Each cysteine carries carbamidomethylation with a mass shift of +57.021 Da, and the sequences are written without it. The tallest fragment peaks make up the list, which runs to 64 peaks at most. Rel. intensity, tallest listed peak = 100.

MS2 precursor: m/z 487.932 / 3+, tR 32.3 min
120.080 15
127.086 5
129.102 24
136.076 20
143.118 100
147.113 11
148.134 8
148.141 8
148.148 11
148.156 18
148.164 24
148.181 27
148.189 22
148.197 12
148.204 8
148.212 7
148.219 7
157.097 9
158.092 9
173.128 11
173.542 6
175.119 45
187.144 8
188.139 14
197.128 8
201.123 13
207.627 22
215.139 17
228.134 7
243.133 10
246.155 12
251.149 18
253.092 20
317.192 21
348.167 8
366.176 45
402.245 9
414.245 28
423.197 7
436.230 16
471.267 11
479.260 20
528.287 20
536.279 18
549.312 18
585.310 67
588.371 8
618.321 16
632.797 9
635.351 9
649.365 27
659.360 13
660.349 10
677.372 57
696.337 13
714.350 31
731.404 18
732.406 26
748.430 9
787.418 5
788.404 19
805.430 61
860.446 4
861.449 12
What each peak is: 175.119 y(1) +R | 246.155 y(2) +A | 317.192 y(3) +A | 414.245 y(4) +P | 207.627 y(4)++ | 471.267 y(5) +G | 528.287 y(6) +G | 585.310 y(7) +G | 714.350 y(8) +E | 251.149 b(2) +LH | 366.176 b(3) +D | 479.260 b(4) +I | 649.365 b(6) +LG | 748.430 b(7) +V | 158.092 y(1)-NH3 | 696.337 y(8)-H2O | 348.167 b(3)-H2O
Proposed peptide: LHDILGVEGGGPAAR
Assignment confidence: 0.99
Mods: none | Share of listed intensity explained: 34% | Cleavages seen: 12 of 14 | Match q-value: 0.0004 | Order not fixed by the main ion series: L1-H2, L5-G6

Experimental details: The peptides result from digestion with trypsin. Mass spectrometer used: Orbitrap Fusion.